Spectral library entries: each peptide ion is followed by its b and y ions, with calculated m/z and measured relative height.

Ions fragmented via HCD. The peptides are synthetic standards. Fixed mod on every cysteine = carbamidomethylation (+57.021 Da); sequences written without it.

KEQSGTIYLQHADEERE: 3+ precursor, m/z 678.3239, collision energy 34
148.0604	170	y1
258.1448	122	b2
304.1616	208	y2
386.2034	78	b3
433.2041	394	y3
443.1885	606	y7²⁺
473.2354	41	b4
562.2467	507	y4
563.7598	108	y9²⁺
631.3046	207	b6
645.2914	169	y10²⁺
677.2737	467	y5
701.8335	47	y11²⁺
736.3624	62	b13²⁺
744.3887	427	b7
748.3108	999	y6
780.8681	117	y13²⁺
824.3841	204	y14²⁺
885.3697	993	y7
888.4134	60	y15²⁺
907.4520	305	b8
952.9347	94	y16²⁺
1013.4283	389	y8
1020.5360	163	b9
1126.5123	296	y9
1148.5946	132	b10
1289.5757	190	y10

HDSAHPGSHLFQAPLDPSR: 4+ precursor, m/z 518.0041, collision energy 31
175.1190	134	y1
253.0931	84	b2
274.6142	108	b5²⁺
309.4670	44	b9³⁺
342.6874	551	y6²⁺
347.1617	61	b10³⁺
359.2037	999	y3
378.2060	37	y7²⁺
396.1844	111	b11³⁺
411.1623	95	b4
438.8707	706	b12³⁺
462.5497	302	b13³⁺
463.6968	563	b9²⁺
474.2307	348	y4
520.2388	657	b10²⁺
548.2212	217	b5
587.3148	258	y5
593.7731	417	b11²⁺
657.8024	304	b12²⁺
684.3569	901	y12²⁺
684.3675	901	y6
693.3209	293	b13²⁺
755.4046	216	y7
761.3940	55	y14²⁺
883.4632	80	y8

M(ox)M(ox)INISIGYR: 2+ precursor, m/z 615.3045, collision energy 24
175.1190	91	y1
295.0781	692	b2
338.1823	70	y2
395.2037	490	y3
408.1621	378	b3
468.2691	14	y8²⁺
508.2878	183	y4
522.2051	215	b4
541.7868	32	y9²⁺
595.3198	810	y5
635.2891	320	b5
708.4039	301	y6
722.3212	43	b6
822.4468	999	y7
835.4052	40	b7
935.5309	806	y8
1055.4900	25	b9
1082.5663	59	y9

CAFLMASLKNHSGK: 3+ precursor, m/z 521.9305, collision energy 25
147.1128	238	y1
204.1343	61	y2
232.0750	412	b2
291.1663	69	y3
379.1435	163	b3
435.7432	33	y8²⁺
471.2618	112	y9²⁺
536.7820	364	y10²⁺
542.2681	77	y5
568.7832	75	b10²⁺
593.3240	402	y11²⁺
623.2680	37	b5
666.8583	999	y12²⁺
670.3631	104	y6
702.3768	358	y13²⁺
870.4792	32	y8
941.5163	50	y9
1022.5162	33	b9

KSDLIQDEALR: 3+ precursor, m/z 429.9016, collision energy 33
175.1190	709	y1
216.1343	88	b2
288.2030	298	y2
331.1612	237	b3
343.1976	21	b6²⁺
359.2401	643	y3
366.1878	11	y6²⁺
444.2453	914	b4
488.2827	563	y4
557.3293	383	b5
603.3097	999	y5
685.3879	28	b6
731.3682	291	y6
800.4149	61	b7
844.4523	8	y7

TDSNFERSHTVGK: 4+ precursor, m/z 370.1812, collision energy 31
147.1128	430	y1
204.1343	999	y2
217.0819	186	b2
262.1523	29	y7³⁺
271.1583	23	y5²⁺
303.2027	330	y3
354.1893	55	y9³⁺
392.7249	108	y7²⁺
404.2504	280	y4
421.2143	67	y11³⁺
457.2462	253	y8²⁺
459.5566	41	y12³⁺
530.7803	486	y9²⁺
537.7336	58	b9²⁺
541.3093	56	y5
587.8018	376	y10²⁺
631.3178	140	y11²⁺
784.4424	27	y7
913.4850	38	y8

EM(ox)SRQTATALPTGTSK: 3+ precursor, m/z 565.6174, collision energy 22
234.1448	5	y2
277.0853	15	b2
295.6609	190	y6²⁺
324.6421	5	b5²⁺
352.2029	60	y7²⁺
375.1660	24	b6²⁺
392.2140	11	y4
410.6845	105	b7²⁺
438.2453	34	y9²⁺
461.2084	95	b8²⁺
493.2617	19	y5
496.7269	276	b9²⁺
553.2690	173	b10²⁺
590.3144	999	y6
648.2770	4	b5
703.3985	167	y7
709.8835	58	y14²⁺
749.3246	6	b6
774.4356	121	y8
820.3618	45	b7
875.4833	197	y9
921.4095	21	b8
946.5204	21	y10
992.4466	101	b9
1105.5306	42	b10

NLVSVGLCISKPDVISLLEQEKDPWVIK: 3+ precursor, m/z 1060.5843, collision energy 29
147.1128	175	y1
228.1343	599	b2
260.1969	227	y2
327.2027	512	b3
359.2653	105	y3
414.2347	147	b4
570.3246	77	b6
642.3973	999	y5
692.8772	61	y11²⁺
757.4243	100	y6
885.5193	127	y7
1005.0513	111	y17²⁺
1014.5618	168	y8
1142.6205	78	y9
1249.1721	131	y21²⁺
1269.6779	219	b23²⁺
1271.6631	131	y10
1334.2250	290	y23²⁺
1384.7471	191	y11

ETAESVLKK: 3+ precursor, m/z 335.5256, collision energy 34
147.1128	769	y1
194.6496	32	y3²⁺
231.0975	21	b2
244.1838	47	y4²⁺
275.2078	999	y2
287.6998	127	y5²⁺
302.1347	27	b3
352.2211	51	y6²⁺
387.7396	126	y7²⁺
388.2918	894	y3
487.3603	259	y4
574.3923	939	y5
703.4349	373	y6
774.4720	47	y7

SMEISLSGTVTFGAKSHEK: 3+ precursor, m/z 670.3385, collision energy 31
147.1128	423	y1
207.1108	114	y3²⁺
219.0798	769	b2
276.1554	91	y2
348.1224	938	b3
413.2143	71	y3
452.2378	60	y8²⁺
500.2463	103	y4
502.7616	86	y9²⁺
602.8196	53	y11²⁺
628.3413	68	y5
631.3304	330	y12²⁺
674.8464	835	y13²⁺
699.3784	69	y6
731.3884	375	y14²⁺
756.3999	443	y7
774.9045	999	y15²⁺
805.3760	85	b8
831.4465	411	y16²⁺
895.9678	497	y17²⁺
903.4683	395	y8
1004.5160	510	y9
1103.5844	110	y10
1204.6321	68	y11
1261.6536	102	y12
1348.6855	211	y13

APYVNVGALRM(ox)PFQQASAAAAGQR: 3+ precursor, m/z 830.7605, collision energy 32
169.0972	705	b2
175.1190	215	y1
332.1605	755	b3
360.1990	371	y3
431.2289	366	b4
431.2361	366	y4
502.2732	135	y5
545.2719	250	b5
573.3104	277	y6
594.8134	59	b11²⁺
644.3402	373	b6
644.3475	373	y7
731.3795	405	y8
802.4166	372	y9
803.3994	246	y15²⁺
859.9414	133	y16²⁺
895.4600	110	y17²⁺
923.9670	999	b17²⁺
923.9707	999	y18²⁺
930.4752	284	y10
973.5049	247	y19²⁺
1030.5227	686	b20²⁺
1030.5264	686	y20²⁺
1058.5337	160	y11
1080.0605	319	y21²⁺
1161.5922	294	y22²⁺
1302.6549	137	y13

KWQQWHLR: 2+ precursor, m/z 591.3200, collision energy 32
175.1190	530	y1
288.2030	207	y2
315.1815	101	b2
443.2401	132	b3
527.2725	344	y7²⁺
611.3412	424	y4
739.3998	490	y5
867.4584	999	y6
894.4370	104	b6
1053.5377	749	y7

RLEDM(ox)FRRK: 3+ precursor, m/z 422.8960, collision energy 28
147.1128	34	y1
230.1611	9	y3²⁺
270.1924	33	b2
303.2139	21	y2
303.6954	41	y4²⁺
331.1523	14	b5²⁺
377.2130	473	y5²⁺
399.2350	150	b3
434.7265	74	y6²⁺
482.7371	23	b7²⁺
499.2478	45	y7²⁺
514.2620	999	b4
555.7899	89	y8²⁺
560.7877	43	b8²⁺
661.2974	15	b5